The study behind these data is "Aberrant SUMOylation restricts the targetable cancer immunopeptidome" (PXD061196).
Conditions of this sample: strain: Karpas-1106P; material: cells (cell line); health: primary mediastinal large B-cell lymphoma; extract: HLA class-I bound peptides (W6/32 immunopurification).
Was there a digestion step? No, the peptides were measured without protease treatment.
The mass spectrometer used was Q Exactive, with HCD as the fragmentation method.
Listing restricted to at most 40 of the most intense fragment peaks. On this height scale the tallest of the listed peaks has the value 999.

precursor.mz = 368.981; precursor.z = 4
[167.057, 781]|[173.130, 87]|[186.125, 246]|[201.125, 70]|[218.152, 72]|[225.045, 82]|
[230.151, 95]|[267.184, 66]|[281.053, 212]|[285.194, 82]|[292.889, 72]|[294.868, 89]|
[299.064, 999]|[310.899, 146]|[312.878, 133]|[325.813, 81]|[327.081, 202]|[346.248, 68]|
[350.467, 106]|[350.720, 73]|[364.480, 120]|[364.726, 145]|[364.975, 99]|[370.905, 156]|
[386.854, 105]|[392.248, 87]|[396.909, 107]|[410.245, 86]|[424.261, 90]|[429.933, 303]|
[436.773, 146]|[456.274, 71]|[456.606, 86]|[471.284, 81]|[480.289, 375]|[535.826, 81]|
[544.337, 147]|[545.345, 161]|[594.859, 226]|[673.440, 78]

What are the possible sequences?
GKVTKSAQKAQKAK
Certainty: 99%

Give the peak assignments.
173.130 [int VT-CO], 186.125 [b2+], 201.125 [int VT], 218.152 [y2+], 230.151 [int TK], 267.184 [b3-H2O+], 285.194 [b3+], 346.248 [y3+], 364.480 [precursor-H2O++++], 364.726 [precursor-NH3++++], 364.975 [precursor-NH3++++ M+1], 396.909 [y11+++], 429.933 [y12+++], 436.773 [y8++], 456.274 [b9-NH3++], 471.284 [y9-H2O++], 480.289 [y9++], 535.826 [y10-NH3++], 544.337 [y10++], 545.345 [y5+], 594.859 [y11++], 673.440 [y6+]